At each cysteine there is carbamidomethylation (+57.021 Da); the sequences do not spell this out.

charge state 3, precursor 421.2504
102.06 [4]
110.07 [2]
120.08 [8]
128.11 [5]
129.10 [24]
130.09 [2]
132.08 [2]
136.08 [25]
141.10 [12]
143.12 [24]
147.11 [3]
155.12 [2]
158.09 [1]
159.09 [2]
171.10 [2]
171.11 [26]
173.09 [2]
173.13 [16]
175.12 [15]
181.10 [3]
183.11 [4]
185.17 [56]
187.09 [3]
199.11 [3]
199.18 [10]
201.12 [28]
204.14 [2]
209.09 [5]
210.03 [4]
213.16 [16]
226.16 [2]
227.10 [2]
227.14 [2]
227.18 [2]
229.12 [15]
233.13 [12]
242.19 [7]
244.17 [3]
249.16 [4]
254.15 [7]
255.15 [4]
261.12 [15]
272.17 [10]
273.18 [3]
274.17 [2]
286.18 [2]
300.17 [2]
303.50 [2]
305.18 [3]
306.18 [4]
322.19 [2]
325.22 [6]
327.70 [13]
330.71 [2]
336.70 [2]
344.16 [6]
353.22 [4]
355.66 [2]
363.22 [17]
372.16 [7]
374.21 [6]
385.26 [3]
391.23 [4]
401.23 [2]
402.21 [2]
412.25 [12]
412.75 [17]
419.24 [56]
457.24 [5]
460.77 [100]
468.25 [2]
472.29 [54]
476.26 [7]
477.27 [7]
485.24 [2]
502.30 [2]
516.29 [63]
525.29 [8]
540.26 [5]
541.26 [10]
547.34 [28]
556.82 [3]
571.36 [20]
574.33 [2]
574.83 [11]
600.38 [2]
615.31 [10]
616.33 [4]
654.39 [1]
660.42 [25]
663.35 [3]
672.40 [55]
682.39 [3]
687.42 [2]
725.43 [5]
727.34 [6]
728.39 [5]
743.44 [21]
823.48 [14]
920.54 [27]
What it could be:
1) IVEPYLKPFR - 99%
Chemical formula: C62H96N14O14 | Theoretical neutral mass: 1260.7230 Da | Error: +5.0 ppm | Protein match: YggT family protein (KB449_16320, A0ABT6TI75) | Precursor neutral mass: 1260.729 Da
Peak annotations: y(7)^2 at 460.77 | y(8)-18^2 at 516.29 | y(3) at 419.24 | a(2) at 185.17 | int(VE-28) at 201.12 | y(4) at 547.34 | y(7) at 920.54 | y(5) at 660.42 | Imm-Y at 136.08 | b(2) at 213.16 | y(1) at 175.12 | int(VE) at 229.12 | int(PY) at 261.12 | y(6) at 823.48 | int(PY-28) at 233.13 | y(6)^2 at 412.25 | y(9)^2 at 574.83 | Imm-F at 120.08 | y(8)^2 at 525.29 | int(LK) at 242.19 | int(PYL) at 374.21 | int(EP-18) at 209.09 | Imm-E at 102.06 | int(EP-28) at 199.11 | y(2) at 322.19 | int(KP) at 226.16 | y(3)-17 at 402.21 | y(3)-18 at 401.23 | y(5)^2 at 330.71 | y(4)^2 at 274.17 | int(PYLK) at 502.30 | int(EP) at 227.10 | y(1)-17 at 158.09

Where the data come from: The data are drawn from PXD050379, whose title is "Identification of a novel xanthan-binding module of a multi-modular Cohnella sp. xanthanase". organism=Cohnella sp. Sample details: strain: 56 VKM B-36720; genome: JAZDQE000000000; material: culture supernatant (secretome); extract: in-gel tryptic digest. Protease: trypsin. Peptides were fragmented with HCD and the spectra were recorded on Q Exactive HF.